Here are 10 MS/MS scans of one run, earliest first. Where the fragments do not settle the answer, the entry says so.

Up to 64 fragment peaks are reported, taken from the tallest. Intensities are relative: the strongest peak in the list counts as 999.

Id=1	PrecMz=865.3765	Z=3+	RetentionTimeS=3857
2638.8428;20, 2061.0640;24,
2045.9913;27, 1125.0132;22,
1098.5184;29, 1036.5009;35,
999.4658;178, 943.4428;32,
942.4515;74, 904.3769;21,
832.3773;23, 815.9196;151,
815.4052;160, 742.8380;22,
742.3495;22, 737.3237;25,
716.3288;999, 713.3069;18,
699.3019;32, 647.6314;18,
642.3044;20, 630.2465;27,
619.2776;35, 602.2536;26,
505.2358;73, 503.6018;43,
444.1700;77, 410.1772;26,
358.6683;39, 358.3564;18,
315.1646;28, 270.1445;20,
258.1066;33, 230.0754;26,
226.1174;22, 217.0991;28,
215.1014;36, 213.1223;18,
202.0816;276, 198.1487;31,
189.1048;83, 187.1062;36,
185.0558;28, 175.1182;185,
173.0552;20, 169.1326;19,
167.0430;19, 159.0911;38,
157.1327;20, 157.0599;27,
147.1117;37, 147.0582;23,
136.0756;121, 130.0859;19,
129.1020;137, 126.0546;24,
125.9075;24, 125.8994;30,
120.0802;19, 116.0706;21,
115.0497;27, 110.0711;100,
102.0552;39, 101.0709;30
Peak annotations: 101.0709 -> imm Q; 102.0552 -> imm E; 173.0552 -> int(GD); 175.1182 -> y1; 185.0558 -> b2-17; 189.1048 -> int(LC-28); 202.0816 -> b2; 217.0991 -> int(LC); 258.1066 -> int(EQ); 315.1646 -> b3; 358.6683 -> y6^2; 444.1700 -> int(EQGE); 505.2358 -> y4; 602.2536 -> y5-17; 619.2776 -> y5; 699.3019 -> y6-17; 716.3288 -> y6; 815.4052 -> y7
Possible identities:
1. SNLCALCIGDEQGEN[Deamidated]KCVPNSNER, probability 70%
2. SNLCALCIGDEQ[Deamidated]GENKCVPNSNER, probability 20%

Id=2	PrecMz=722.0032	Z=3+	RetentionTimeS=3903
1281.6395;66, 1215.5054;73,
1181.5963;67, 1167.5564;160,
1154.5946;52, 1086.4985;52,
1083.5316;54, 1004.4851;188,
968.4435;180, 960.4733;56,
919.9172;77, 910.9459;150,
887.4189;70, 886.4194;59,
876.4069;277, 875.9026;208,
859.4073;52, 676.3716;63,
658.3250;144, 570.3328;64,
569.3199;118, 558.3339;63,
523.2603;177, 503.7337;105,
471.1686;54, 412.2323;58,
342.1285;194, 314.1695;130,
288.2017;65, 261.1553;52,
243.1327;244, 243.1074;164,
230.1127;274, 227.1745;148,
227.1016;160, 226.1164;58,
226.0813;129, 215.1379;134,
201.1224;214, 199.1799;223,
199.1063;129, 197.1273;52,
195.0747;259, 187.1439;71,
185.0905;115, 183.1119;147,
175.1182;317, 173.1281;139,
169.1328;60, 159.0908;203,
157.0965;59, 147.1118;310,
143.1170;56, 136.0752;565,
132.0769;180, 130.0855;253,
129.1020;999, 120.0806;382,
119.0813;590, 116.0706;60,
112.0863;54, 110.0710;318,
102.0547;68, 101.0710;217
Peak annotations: 101.0710 -> imm Q; 102.0547 -> imm E; 129.1020 -> y1-18; 130.0855 -> y1-17; 136.0752 -> imm Y; 147.1118 -> y1; 159.0908 -> imm W; 230.1127 -> b2; 342.1285 -> int(PED); 412.2323 -> int(PWK); 471.1686 -> int(PEDE); 558.3339 -> y4; 875.9026 -> y14^2; 876.4069 -> y14^2+i; 1004.4851 -> y8; 1167.5564 -> y9
Possible identities:
1. TQPSPEDELYGQC[Propionamide]SPWKK, probability 30%
2. anything else, probability 70%

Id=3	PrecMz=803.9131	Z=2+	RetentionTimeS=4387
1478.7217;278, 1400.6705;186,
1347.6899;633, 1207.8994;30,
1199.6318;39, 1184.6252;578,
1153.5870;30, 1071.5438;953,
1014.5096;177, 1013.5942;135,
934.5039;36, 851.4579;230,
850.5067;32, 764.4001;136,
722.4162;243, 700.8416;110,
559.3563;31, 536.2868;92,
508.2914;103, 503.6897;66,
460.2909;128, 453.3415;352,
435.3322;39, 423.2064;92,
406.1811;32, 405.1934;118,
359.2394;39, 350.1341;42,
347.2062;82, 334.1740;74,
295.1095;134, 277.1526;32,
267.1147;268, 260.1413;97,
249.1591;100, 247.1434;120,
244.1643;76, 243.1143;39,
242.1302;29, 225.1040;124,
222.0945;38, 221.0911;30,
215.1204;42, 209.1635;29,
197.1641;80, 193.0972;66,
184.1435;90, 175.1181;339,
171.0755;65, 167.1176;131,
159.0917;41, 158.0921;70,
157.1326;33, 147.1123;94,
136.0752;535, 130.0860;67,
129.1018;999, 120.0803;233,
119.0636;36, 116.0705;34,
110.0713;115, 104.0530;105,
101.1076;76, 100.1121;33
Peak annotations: 101.1076 -> a1; 104.0530 -> imm M; 136.0752 -> imm Y; 158.0921 -> y1-17; 175.1181 -> y1; 193.0972 -> int(GY-28); 221.0911 -> int(GY); 242.1302 -> b2-18; 243.1143 -> b2-17; 249.1591 -> int(YL-28); 260.1413 -> b2; 267.1147 -> int(MY-28); 277.1526 -> int(YL); 295.1095 -> int(MY); 334.1740 -> int(YLG); 350.1341 -> int(GYE); 359.2394 -> y3; 405.1934 -> b3-18; 406.1811 -> b3-17; 423.2064 -> b3; 460.2909 -> y4; 508.2914 -> a4; 536.2868 -> b4; 559.3563 -> y5; 722.4162 -> y6; 851.4579 -> y7; 1014.5096 -> y8; 1071.5438 -> y9; 1184.6252 -> y10; 1347.6899 -> y11; 1478.7217 -> y12
Possible identities:
1. KMYLGYEYVTAIR, probability 99%
Intensity explained: 61%
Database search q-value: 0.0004

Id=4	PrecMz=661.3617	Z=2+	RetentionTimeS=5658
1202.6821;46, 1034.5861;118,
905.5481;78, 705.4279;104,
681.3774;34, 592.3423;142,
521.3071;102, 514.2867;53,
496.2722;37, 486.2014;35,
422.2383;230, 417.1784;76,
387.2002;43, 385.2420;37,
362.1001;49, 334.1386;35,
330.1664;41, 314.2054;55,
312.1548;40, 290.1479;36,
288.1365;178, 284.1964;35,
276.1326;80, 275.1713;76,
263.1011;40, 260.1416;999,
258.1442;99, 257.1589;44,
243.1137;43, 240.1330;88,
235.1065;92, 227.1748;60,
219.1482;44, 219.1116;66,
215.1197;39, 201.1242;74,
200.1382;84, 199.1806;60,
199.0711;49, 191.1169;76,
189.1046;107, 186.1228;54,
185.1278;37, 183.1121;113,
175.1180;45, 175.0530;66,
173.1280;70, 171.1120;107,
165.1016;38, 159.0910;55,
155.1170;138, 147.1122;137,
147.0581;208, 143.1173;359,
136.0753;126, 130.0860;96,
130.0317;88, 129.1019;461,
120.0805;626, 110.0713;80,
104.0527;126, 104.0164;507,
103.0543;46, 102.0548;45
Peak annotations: 102.0548 -> imm E; 120.0805 -> imm F; 129.1019 -> y1-18; 130.0860 -> y1-17; 143.1173 -> int(AV-28); 147.0581 -> a1; 147.1122 -> y1; 171.1120 -> int(AV); 173.1280 -> int(SL-28); 183.1121 -> int(SL-18); 185.1278 -> int(IA); 199.1806 -> int(LI-28); 201.1242 -> int(SL); 227.1748 -> int(LI); 257.1589 -> y2-18; 258.1442 -> y2-17; 260.1416 -> a2; 275.1713 -> y2; 276.1326 -> int(FQ); 284.1964 -> int(IAV); 288.1365 -> b2; 312.1548 -> int(IES-18); 314.2054 -> int(SLI); 330.1664 -> int(IES); 385.2420 -> int(SLIA); 417.1784 -> b3; 422.2383 -> y3; 486.2014 -> b4-18; 521.3071 -> y4; 592.3423 -> y5; 705.4279 -> y6; 905.5481 -> y8; 1034.5861 -> y9
Possible identities:
1. C[Propionamide]IESLIAVFQK, probability 75%
2. anything else, probability 25%

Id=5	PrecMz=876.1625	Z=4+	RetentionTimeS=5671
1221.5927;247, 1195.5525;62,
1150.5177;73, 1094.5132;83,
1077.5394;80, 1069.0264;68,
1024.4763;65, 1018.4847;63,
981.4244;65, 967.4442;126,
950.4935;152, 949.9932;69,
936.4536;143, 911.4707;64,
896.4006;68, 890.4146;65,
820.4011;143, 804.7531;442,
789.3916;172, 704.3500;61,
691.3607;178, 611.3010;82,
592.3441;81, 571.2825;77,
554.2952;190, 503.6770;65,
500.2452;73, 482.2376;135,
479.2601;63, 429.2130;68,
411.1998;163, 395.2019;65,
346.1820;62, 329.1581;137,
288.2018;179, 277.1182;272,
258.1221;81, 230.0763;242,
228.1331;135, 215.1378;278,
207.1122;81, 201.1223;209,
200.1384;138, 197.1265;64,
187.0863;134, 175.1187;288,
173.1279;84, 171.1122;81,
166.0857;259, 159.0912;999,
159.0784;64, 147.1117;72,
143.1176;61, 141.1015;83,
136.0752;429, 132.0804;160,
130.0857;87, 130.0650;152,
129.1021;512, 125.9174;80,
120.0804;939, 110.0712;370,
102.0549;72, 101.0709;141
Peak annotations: 101.0709 -> imm Q; 102.0549 -> a1; 110.0712 -> imm H; 120.0804 -> imm F; 159.0912 -> imm W; 173.1279 -> int(TV-28); 175.1187 -> y1; 200.1384 -> int(LN-28); 201.1223 -> int(TV); 215.1378 -> a2; 228.1331 -> int(LN); 258.1221 -> int(WA); 288.2018 -> y2; 329.1581 -> int(WAA); 346.1820 -> y5^2; 411.1998 -> b3-18; 429.2130 -> b3; 482.2376 -> b4-18; 500.2452 -> b4; 554.2952 -> y4; 571.2825 -> b5; 611.3010 -> y11^2; 691.3607 -> y5; 820.4011 -> y6; 890.4146 -> y16^2; 1018.4847 -> b17^2; 1024.4763 -> y27^3; 1077.5394 -> y9; 1221.5927 -> y11
Possible identities:
1. ELWAALNAWKENFM[Oxidation]TVDQDGSGTVEHHELR picked at isotope +2, probability 90%
Intensity explained: 55%
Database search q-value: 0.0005

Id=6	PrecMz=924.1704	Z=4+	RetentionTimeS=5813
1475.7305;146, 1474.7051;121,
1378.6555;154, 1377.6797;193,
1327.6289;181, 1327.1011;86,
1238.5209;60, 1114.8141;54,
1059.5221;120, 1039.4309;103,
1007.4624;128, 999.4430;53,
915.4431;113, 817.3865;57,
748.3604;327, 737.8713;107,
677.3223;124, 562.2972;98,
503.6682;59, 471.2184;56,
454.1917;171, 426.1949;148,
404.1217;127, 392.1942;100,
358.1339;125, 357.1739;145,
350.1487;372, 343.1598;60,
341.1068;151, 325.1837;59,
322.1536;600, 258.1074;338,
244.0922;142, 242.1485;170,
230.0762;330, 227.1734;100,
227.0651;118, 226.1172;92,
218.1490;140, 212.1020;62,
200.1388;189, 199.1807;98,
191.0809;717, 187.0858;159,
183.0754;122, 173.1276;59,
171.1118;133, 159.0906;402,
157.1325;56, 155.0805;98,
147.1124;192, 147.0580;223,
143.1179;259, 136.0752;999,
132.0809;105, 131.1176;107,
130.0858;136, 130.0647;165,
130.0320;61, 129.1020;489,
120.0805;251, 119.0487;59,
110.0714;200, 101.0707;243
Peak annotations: 101.0707 -> imm Q; 110.0714 -> imm H; 129.1020 -> y1-18; 130.0858 -> y1-17; 136.0752 -> imm Y; 147.1124 -> y1; 159.0906 -> imm W; 200.1388 -> y2-18; 218.1490 -> y2; 226.1172 -> int(PGA); 242.1485 -> int(AVA); 258.1074 -> int(ADA); 322.1536 -> a2; 325.1837 -> int(PGAV); 343.1598 -> int(DNI); 350.1487 -> b2; 357.1739 -> int(LQD); 358.1339 -> int(QDN); 392.1942 -> y4; 404.1217 -> int(C[Propionamide]ND); 471.2184 -> int(LQDN); 562.2972 -> y6; 677.3223 -> y7; 748.3604 -> y8; 1039.4309 -> b8; 1378.6555 -> y28^2
Possible identities:
1. YWC[Propionamide]NDGKTPGAVNACHLSCSALLQDNIADAVACAK, probability 35%
2. anything else, probability 65%

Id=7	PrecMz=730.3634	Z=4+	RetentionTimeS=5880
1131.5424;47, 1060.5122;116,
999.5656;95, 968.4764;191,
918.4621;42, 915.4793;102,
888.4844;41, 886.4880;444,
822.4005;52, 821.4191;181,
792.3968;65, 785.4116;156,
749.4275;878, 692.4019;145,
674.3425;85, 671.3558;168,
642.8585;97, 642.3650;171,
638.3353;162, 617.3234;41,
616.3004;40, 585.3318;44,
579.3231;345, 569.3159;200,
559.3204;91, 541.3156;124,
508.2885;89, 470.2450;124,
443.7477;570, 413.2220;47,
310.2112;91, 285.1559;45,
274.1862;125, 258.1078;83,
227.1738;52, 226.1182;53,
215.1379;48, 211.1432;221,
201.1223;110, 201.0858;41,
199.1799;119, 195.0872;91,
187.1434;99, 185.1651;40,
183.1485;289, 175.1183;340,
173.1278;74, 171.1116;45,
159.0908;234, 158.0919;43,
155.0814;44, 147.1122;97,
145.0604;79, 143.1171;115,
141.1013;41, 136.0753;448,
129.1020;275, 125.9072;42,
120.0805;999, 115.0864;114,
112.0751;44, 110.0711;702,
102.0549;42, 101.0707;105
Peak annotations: 101.0707 -> imm Q; 110.0711 -> imm H; 120.0805 -> imm F; 143.1171 -> int(GL-28); 145.0604 -> int(SG); 158.0919 -> y1-17; 171.1116 -> int(GL); 175.1183 -> y1; 183.1485 -> int(PL-28); 195.0872 -> int(HG); 199.1799 -> int(LI-28); 211.1432 -> int(PL); 227.1738 -> int(LI); 274.1862 -> y2; 285.1559 -> b6^2; 310.2112 -> int(PLV); 413.2220 -> b4; 443.7477 -> y8^2; 470.2450 -> b5; 508.2885 -> y4; 541.3156 -> a6; 569.3159 -> b6; 579.3231 -> y5; 585.3318 -> y11^2; 642.8585 -> y12^2; 692.4019 -> y6; 749.4275 -> y7; 886.4880 -> y8; 999.5656 -> y9
Possible identities:
1. GRQAGVCFGDSGSPLVCN[Deamidated]GLIHGIASFVR, probability 85%
2. anything else, probability 15%
Intensity explained: 64%

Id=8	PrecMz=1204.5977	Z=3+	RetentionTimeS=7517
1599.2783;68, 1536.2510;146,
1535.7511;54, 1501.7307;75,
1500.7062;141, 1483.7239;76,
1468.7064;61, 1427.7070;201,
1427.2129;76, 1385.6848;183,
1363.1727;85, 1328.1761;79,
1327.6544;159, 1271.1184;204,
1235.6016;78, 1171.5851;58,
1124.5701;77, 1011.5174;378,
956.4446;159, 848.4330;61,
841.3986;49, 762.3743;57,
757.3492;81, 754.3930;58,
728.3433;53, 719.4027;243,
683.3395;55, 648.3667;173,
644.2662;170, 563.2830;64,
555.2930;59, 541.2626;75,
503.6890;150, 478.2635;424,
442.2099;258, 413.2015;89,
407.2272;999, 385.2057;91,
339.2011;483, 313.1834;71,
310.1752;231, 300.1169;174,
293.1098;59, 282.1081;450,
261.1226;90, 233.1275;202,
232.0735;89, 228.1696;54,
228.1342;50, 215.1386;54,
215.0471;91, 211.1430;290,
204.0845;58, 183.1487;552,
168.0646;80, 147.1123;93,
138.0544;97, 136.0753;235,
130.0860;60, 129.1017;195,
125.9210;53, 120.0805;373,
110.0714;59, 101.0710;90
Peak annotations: 101.0710 -> imm Q; 120.0805 -> imm F; 129.1017 -> y1-18; 130.0860 -> y1-17; 136.0753 -> imm Y; 147.1123 -> y1; 183.1487 -> int(PI-28); 211.1430 -> int(PI); 215.1386 -> int(TL); 232.0735 -> int(QC); 233.1275 -> int(PY-28); 261.1226 -> int(PY); 282.1081 -> b3-18; 293.1098 -> int(YE); 300.1169 -> b3; 310.1752 -> y2; 313.1834 -> int(IQA); 339.2011 -> int(PIQ); 385.2057 -> a4; 407.2272 -> y3; 413.2015 -> b4; 442.2099 -> int(PIQC); 478.2635 -> y4; 541.2626 -> b5; 555.2930 -> int(PIQCI); 644.2662 -> b6; 648.3667 -> y6; 719.4027 -> y7; 757.3492 -> b7; 848.4330 -> y8; 956.4446 -> b9; 1011.5174 -> y9; 1124.5701 -> y10; 1235.6016 -> y23^2; 1271.1184 -> y24^2; 1327.6544 -> y25^2; 1363.1727 -> y26^2; 1385.6848 -> y13; 1427.2129 -> y27^2; 1427.7070 -> y27^2+i; 1483.7239 -> y14-17; 1500.7062 -> y14; 1501.7307 -> b29-17^2; 1599.2783 -> y30^2
Possible identities:
1. DSPIQCIQAIAENRADAVTLDGGFIYEAGLAPYK picked at isotope +2, probability 99%
Intensity explained: 86%
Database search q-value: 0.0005

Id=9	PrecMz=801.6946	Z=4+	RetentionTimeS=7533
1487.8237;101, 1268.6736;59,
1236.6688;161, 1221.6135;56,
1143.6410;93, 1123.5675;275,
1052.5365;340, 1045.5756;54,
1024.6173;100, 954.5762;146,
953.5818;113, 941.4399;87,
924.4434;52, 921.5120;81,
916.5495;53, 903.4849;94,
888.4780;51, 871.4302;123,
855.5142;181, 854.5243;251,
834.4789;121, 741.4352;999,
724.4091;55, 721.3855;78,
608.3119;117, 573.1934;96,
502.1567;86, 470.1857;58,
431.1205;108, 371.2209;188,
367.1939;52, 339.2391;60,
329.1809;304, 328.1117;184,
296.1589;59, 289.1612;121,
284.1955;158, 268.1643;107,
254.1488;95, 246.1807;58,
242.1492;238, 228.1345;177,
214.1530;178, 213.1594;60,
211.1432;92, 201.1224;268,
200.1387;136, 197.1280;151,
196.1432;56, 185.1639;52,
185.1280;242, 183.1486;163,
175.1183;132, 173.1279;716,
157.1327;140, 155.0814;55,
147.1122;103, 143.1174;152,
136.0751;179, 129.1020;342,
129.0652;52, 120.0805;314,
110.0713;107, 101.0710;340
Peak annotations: 101.0710 -> imm Q; 173.1279 -> a2; 175.1183 -> y1; 201.1224 -> b2; 242.1492 -> int(AAV); 284.1955 -> int(LGI); 289.1612 -> y2; 328.1117 -> int(PDD); 329.1809 -> b3; 339.2391 -> int(PIK); 371.2209 -> y6^2; 431.1205 -> int(CPDD); 470.1857 -> int(PDDAA); 724.4091 -> y6-17; 741.4352 -> y6; 854.5243 -> y7; 953.5818 -> y8; 1024.6173 -> y9
Possible identities:
1. TVQIAAVVDVIRELGICPDDAAVIPIKNNR picked at isotope +1, probability 90%
Intensity explained: 44%
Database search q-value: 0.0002

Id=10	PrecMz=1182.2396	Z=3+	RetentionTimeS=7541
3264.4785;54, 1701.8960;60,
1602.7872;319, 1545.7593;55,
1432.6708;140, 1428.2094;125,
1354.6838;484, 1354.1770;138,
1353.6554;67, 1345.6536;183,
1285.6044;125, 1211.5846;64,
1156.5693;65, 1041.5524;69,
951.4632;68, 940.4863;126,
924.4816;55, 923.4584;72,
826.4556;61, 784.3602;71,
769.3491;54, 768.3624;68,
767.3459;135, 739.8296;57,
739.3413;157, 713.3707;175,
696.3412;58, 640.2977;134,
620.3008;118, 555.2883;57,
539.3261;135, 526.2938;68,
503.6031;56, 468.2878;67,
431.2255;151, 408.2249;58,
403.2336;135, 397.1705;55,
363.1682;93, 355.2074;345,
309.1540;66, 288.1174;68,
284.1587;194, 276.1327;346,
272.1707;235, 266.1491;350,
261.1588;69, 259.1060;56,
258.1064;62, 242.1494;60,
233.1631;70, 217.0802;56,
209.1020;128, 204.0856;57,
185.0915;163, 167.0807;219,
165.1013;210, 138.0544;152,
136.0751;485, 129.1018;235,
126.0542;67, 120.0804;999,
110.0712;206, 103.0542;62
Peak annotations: 110.0712 -> imm H; 120.0804 -> imm F; 129.1018 -> y1-18; 136.0751 -> imm Y; 259.1060 -> b2-17; 276.1327 -> b2; 355.2074 -> y3; 363.1682 -> b3; 468.2878 -> y4; 539.3261 -> y5; 620.3008 -> b6; 739.3413 -> a7; 767.3459 -> b7; 923.4584 -> a9; 951.4632 -> b9
Possible identities:
1. FQSSAVM[Oxidation]ALQEAREAYLVGLFEDTN[Deamidated]LCAIHAK picked at isotope +2, probability 55%
2. FQSSAVM[Oxidation]ALQ[Deamidated]EAREAYLVGLFEDTNLCAIHAK picked at isotope +2, probability 15%
3. FQSSAVM[Oxidation]ALQEAREAYLVGLFEDTNLCAIHAK picked at isotope +3, probability 15%
Deamidation and a 13C precursor both add about 1 Da.

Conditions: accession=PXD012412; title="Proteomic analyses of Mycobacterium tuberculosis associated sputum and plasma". Species listed for the study: Mycobacterium tuberculosis and Homo sapiens. The enzyme used for digestion was trypsin. Note that the data were acquired on Q Exactive with HCD fragmentation.